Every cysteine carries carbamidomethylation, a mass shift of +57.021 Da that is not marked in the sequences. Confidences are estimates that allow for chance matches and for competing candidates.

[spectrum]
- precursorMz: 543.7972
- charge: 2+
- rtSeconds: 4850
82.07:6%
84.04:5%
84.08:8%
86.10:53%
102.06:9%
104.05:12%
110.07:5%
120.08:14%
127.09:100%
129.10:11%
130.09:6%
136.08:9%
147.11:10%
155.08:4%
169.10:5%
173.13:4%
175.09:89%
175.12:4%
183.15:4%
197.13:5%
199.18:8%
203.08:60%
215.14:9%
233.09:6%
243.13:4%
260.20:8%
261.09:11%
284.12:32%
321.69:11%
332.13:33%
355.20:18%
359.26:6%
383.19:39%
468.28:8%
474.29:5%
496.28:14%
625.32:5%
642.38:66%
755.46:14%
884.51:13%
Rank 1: AMELPADVIK, 0.99
Calculated monoisotopic mass: 1085.5791 Da | Backbone bonds with an ion: 7 of 9 | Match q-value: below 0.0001 | Precursor neutral mass: 1085.580 Da | Stretches of unproven order: A1-M2, P5-A6
Labelled peaks:
147.11 → y1
260.20 → y2
359.26 → y3
474.29 → y4
642.38 → y6
321.69 → y6^2+
755.46 → y7
884.51 → y8
203.08 → b2
332.13 → b3
129.10 → y1-H2O
130.09 → y1-NH3
175.09 → a2
169.10 → PA internal
215.14 → EL-CO internal
233.09 → ME-CO internal
243.13 → EL internal
261.09 → ME internal
284.12 → PAD internal
383.19 → PADV internal
496.28 → PADVI internal
84.04 → immonium E-H2O
84.08 → immonium K-NH3
86.10 → immonium L/I
102.06 → immonium E
104.05 → immonium M

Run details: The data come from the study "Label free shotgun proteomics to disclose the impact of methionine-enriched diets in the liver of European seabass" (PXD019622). The sample is from Dicentrarchus labrax. Sample details: material: liver; time: 85 days of feeding. Peptides were generated by digestion with trypsin. Mass spectrometer used: Q Exactive.